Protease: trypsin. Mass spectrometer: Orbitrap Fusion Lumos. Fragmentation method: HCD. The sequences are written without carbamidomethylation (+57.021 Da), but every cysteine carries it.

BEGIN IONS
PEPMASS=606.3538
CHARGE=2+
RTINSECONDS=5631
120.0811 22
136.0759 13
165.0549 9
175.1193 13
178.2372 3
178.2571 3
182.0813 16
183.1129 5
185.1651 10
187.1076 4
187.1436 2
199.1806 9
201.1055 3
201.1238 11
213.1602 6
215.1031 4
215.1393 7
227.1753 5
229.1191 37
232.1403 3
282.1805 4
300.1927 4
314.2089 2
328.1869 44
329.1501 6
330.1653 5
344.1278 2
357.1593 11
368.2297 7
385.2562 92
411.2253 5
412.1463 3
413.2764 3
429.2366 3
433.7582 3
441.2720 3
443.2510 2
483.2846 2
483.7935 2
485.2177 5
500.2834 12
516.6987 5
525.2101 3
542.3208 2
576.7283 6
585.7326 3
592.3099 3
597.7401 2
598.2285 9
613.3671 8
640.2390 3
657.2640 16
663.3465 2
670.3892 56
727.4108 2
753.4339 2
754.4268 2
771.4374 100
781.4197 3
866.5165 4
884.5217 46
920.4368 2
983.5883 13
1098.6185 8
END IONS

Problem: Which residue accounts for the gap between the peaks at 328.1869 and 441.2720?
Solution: The difference is 113.0851, which corresponds to leucine or isoleucine (L/I), residue mass 113.0841.

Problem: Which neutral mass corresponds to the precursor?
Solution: Take the m/z, subtract 1.00728, multiply what remains by 2, and you get 1210.693 Da.

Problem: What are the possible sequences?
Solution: LDVLTGLDPLR [99%]

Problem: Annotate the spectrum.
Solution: y1+ 175.12 | internal VL-CO 185.17 | internal DV-CO 187.11 | internal LT-CO 187.14 | a2+ 201.12 | internal VL 213.16 | internal DV 215.10 | internal LT 215.14 | b2+ 229.12 | a3+ 300.19 | internal VLT 314.21 | b3+ 328.19 | y3-NH3+ 368.23 | y3+ 385.26 | a4+ 413.28 | internal DVLT 429.24 | y8-H2O++ 433.76 | b4+ 441.27 | y4+ 500.28 | b5+ 542.32 | y5+ 613.37 | y6+ 670.39 | y7-H2O+ 753.43 | y7+ 771.44 | y8-H2O+ 866.52 | y8+ 884.52 | y9+ 983.59 | y10+ 1098.62

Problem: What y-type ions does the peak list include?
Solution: y1, y3, y4, y5, y6, y7, y8, y9 and y10.

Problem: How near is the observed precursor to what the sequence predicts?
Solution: The deviation from the calculated m/z of 606.3533 is +0.7 ppm.